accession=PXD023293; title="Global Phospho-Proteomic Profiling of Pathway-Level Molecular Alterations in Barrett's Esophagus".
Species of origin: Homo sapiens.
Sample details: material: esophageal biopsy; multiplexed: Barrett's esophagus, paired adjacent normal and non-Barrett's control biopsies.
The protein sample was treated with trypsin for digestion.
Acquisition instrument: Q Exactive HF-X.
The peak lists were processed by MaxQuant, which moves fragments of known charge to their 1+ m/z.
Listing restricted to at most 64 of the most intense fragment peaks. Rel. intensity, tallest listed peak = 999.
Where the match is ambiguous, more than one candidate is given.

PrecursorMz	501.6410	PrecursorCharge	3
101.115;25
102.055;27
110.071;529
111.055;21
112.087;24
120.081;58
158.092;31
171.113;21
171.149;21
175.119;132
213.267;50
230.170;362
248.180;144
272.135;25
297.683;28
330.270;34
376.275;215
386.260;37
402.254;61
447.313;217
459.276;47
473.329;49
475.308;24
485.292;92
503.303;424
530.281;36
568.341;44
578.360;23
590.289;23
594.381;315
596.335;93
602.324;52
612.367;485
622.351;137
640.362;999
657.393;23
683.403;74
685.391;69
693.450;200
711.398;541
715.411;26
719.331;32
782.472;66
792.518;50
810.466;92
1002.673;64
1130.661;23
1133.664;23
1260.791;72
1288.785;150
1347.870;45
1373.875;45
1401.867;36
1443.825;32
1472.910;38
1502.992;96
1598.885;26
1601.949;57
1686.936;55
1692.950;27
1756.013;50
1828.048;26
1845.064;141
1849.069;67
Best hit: [+229.1629]-TATHAVVFAK[+229.1629]
Probability: 99%
Modified residues: a TMT 6/10/11-plex tag on the N-terminus and a TMT 6/10/11-plex tag on K10 | Theoretical neutral mass: 1501.9022 Da | Mass error: -0.7 ppm | Bonds covered: 8 of 9 | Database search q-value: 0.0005 | Precursor neutral mass: 1501.901 Da | Order not shown by the fragments: T1-A2
Peak labels: {"y_1": 376.275, "y_2": 447.313, "y_3": 594.381, "y_4": 693.450, "y_5": 792.518, "b_2": 402.254, "b_3": 503.303, "b_4": 640.362, "b_5": 711.398, "b_6": 810.466, "b_3-H2O": 485.292, "b_4-H2O": 622.351, "a_3": 475.308, "a_4": 612.367, "a_5": 683.403, "a_6": 782.472, "int(AV)": 171.113, "imm H": 110.071, "imm F": 120.081, "tag ion": 230.170}